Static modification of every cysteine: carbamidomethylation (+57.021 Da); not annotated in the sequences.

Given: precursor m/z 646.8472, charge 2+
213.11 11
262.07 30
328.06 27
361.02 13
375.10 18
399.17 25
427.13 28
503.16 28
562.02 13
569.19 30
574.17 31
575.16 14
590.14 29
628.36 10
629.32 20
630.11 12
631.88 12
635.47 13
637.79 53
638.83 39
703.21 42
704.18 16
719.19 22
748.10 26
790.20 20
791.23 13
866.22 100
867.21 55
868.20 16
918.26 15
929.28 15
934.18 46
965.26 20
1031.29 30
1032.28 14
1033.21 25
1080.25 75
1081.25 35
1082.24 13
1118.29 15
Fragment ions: 262.07 is y2 +SR, 375.10 is y3 +L, 503.16 is y4 +Q, 574.17 is y5 +A, 703.21 is y6 +E, 866.22 is y7 +Y, 965.26 is y8 +V, 1080.25 is y9 +D, 213.11 is b2 +VL, 328.06 is b3 +D, 427.13 is b4 +V, 590.14 is b5 +Y, 719.19 is b6 +E, 790.20 is b7 +A, 918.26 is b8 +Q, 1031.29 is b9 +L, 1118.29 is b10 +S, 399.17 is a4, 637.79 is precursor-H2O²⁺, 575.16 is y5 isotope, 704.18 is y6 isotope, 791.23 is b7 isotope, 867.21 is y7 isotope, 1032.28 is b9 isotope, 1081.25 is y9 isotope
Interpretation: VLDVYEAQLSR
Conf.: secure
Mods: none
Elemental formula: C57H93N15O19
Share of listed intensity explained: 72%
Cleavages seen: 9 of 10
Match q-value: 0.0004
From protein: glutathione transferase (KP509_15G066900, A0A8T2T988)
Location: 144-154
Stretches of unproven order: V1-L2

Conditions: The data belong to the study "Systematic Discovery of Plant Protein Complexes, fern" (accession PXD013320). Organism: Ceratopteris richardii. Recorded for this sample: run type: fraction series; material: frond extract; extract: native extract, size exclusion chromatography. The digest was prepared with trypsin. Analysis was carried out on Orbitrap Fusion. Expect fragment mass errors of up to 0.5 m/z.